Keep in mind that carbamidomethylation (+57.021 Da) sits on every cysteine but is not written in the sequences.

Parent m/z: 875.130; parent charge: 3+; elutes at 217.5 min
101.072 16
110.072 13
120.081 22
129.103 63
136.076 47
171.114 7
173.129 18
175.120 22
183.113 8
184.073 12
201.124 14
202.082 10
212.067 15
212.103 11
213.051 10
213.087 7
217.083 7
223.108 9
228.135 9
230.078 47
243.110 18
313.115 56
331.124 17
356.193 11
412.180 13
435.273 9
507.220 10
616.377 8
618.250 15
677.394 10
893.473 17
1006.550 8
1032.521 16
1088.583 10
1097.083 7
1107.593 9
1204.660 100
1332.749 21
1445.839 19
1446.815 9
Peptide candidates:
1. NDTVQTYNQLLKPTLSEIELFR via the M+1 peak: 0.85
Intensity explained: 77%
Cleavages seen: 12 of 21
Observed mass: 2622.368 Da (M+1 peak)
Order taken from the database: N1-D2, Q5-L10, S16-E17, I18-E19, L20-F21
Marked peaks: {"y10": 1204.660, "b3-H2O": 313.115, "b2": 230.078, "imm. Y": 136.076, "y1": 175.120, "imm. F": 120.081, "y11": 1332.749, "y12": 1445.839, "int(TV-CO)": 173.129, "int(NQ)": 243.110, "y7": 893.473, "b3": 331.124, "imm. Q": 101.072, "b2-H2O": 212.067, "int(TV)": 201.124, "b4-H2O": 412.180, "int(NQL)": 356.193, "y18-NH3 2+": 1088.583, "a2": 202.082, "b2-NH3": 213.051, "y5": 677.394, "int(QTYN)": 507.220, "y9": 1107.593, "y3": 435.273, "int(VQ)": 228.135, "int(TV-H2O)": 183.113, "y8": 1006.550, "y18 2+": 1097.083, "int(DT)": 217.083}

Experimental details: Taxonomy: Homo sapiens. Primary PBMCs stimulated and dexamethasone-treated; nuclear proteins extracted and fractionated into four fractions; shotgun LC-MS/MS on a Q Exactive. The fragmentation method was HCD.